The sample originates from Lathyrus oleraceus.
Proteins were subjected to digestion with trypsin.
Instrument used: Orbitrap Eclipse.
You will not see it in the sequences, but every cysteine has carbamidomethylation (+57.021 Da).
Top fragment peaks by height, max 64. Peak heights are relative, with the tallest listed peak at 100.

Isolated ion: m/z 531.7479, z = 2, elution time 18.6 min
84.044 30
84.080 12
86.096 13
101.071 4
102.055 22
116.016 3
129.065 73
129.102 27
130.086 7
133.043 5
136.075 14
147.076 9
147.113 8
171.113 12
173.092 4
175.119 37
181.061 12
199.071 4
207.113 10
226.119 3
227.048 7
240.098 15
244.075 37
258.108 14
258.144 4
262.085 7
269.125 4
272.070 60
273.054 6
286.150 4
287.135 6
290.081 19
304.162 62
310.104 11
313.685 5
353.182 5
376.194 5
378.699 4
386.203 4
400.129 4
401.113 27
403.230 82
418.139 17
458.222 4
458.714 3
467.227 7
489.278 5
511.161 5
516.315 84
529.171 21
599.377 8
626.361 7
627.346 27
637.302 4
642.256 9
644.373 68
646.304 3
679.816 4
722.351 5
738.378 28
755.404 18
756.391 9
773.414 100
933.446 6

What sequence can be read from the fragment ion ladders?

Precursor m/z 531.7479 at 2+ works out to 1061.481 Da neutral mass.

The y ions, taken from the C-terminus, build up from water plus a proton (19.018):
y1 175.119: +156.101 = R
y2 304.162: +129.043 = E
y3 403.230: +99.068 = V
y4 516.315: +113.085 = L/I
y5 644.373: +128.058 = Q
y6 773.414: +129.041 = E
y7 933.446: +160.032 = C(+57.02)
What is left from the last y ion to MH+: 129.04 = E

Answer: the peptide is ECEQLVER, with calculated mass 1061.481 Da. The mass differences alone cannot distinguish L from I.

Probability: 99%
Fragment ions:
imm(E-H2O) 84.044
imm(L/I) 86.096
imm(Q) 101.071
a1 102.055
imm(C(cam)) 133.043
y1 175.119
internal EQ-H2O 240.098
internal EQ 258.108
a2 262.085
b2-H2O 272.070
y2-H2O 286.150
y2-NH3 287.135
b2 290.081
y2 304.162
y5-H2O 2+ 313.685
y6-NH3 2+ 378.699
y3-NH3 386.203
internal CEQ-H2O 400.129
b3-H2O 401.113
y3 403.230
internal CEQ 418.139
y7-H2O 2+ 458.222
y7-NH3 2+ 458.714
y7 2+ 467.227
y4 516.315
b4-H2O 529.171
y5-H2O 626.361
y5-NH3 627.346
b5-H2O 642.256
y5 644.373
y6-H2O 755.404
y6-NH3 756.391
y6 773.414
y7 933.446